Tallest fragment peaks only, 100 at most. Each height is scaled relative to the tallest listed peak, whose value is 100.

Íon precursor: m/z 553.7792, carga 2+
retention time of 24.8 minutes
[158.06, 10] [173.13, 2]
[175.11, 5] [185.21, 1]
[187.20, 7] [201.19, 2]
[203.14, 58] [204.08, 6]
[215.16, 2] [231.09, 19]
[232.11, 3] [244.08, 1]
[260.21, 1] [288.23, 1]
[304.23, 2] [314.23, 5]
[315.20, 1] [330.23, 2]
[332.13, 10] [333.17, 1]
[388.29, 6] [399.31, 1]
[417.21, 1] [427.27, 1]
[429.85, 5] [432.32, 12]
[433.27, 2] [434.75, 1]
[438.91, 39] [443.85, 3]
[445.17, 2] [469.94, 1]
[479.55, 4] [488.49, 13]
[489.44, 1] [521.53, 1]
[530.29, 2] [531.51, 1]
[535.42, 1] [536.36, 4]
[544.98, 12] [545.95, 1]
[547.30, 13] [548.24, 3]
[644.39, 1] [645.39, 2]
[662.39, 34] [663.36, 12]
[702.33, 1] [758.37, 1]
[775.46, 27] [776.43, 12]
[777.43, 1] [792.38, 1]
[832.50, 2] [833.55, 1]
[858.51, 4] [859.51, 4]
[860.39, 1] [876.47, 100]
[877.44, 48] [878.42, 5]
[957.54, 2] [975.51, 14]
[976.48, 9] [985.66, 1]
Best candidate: MVTLDDKER [confident]
Formula: C45H79N13O17S
Theoretical neutral mass: 1105.5438 Da
Matched intensity: 85%
Cleavages seen: 7 of 8
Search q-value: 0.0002
Order not shown by the fragments: K7-E8
Fragment annotation:
y1+	175.11
y3+	432.32
y4+	547.30
y5+	662.39
y6+	775.46
y6++	388.29
y7+	876.47
y7++	438.91
y8+	975.51
y8++	488.49
b2+	231.09
b3+	332.13
y1-NH3+	158.06
y5-NH3+	645.39
y7-H2O+	858.51
y7-H2O++	429.85
b3-H2O+	314.23
a2+	203.14
parent-H2O++	544.98
y3+ iso1	433.27
y4+ iso1	548.24
y5+ iso1	663.36
y6+ iso1	776.43
y7+ iso1	877.44
y8+ iso1	976.48

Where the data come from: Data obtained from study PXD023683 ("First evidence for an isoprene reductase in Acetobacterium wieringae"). Recorded for this sample: organism: enrichment culture (Acetobacterium wieringae and Comamonas sp.); material: cells; medium: H2/bicarbonate minimal medium; treatment: no isoprene; time: 10 days. The digest was prepared with trypsin. Fragmentation was carried out by HCD, with Orbitrap Fusion Lumos as the instrument. Fragment masses are of low resolution, good to about 0.5 m/z.